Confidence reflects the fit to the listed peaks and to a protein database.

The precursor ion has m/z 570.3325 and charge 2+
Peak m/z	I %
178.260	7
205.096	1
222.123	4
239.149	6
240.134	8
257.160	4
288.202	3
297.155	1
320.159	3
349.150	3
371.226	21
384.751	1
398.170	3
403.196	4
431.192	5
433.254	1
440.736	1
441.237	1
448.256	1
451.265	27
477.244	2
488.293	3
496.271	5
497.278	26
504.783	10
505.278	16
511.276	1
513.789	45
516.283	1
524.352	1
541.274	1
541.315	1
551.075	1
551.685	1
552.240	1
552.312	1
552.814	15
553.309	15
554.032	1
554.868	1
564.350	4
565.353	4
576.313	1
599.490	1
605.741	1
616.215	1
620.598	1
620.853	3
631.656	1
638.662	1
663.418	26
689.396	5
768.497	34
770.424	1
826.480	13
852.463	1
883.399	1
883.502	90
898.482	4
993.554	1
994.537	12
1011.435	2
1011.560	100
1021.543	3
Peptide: KQGYVIYRI [near certain, 99%]
Formula: C54H86N14O13
Monoisotopic mass: 1138.6499 Da
Matched intensity: 57%
Backbone bonds with an ion: 8 of 8
Protein match: Large ribosomal subunit protein eL15 (RPL15, P61313)
Location: 56-64
Organism: Homo sapiens
Ion assignments: y2+ at 288.202; y3+ at 451.265; y4+ at 564.350; y5+ at 663.418; y6+ at 826.480; y7+ at 883.502; y8+ at 1011.560; b2+ at 257.160; b4+ at 477.244; b5+ at 576.313; b6+ at 689.396; b7+ at 852.463; b8++ at 504.783; y3-H2O+ at 433.254; y8-NH3+ at 994.537; b2-H2O+ at 239.149; b2-NH3+ at 240.134; b3-NH3+ at 297.155; b8-NH3++ at 496.271; internal GYV at 320.159; internal QGY at 349.150

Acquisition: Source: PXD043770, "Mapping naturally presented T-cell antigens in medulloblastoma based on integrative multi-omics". The biological source of the sample is Homo sapiens. Immunopeptidomics atlas of medulloblastoma: HLA class I and class II peptides were immunoprecipitated from tumors of patients and sequenced by LC-MS/MS to find tumor-associated antigens, compared against a benign immunopeptidome database and integrated with transcriptomic and epigenetic data. Each tumor gives HLA class I and, for some, class II eluates, often with repeated injections. The sample: material: brain tumor tissue; clinical group: medulloblastoma; extract: HLA class I immunoprecipitation (W6/32). Protease: none. The fragmentation method was CID, and the measurements were made on Orbitrap Fusion Lumos.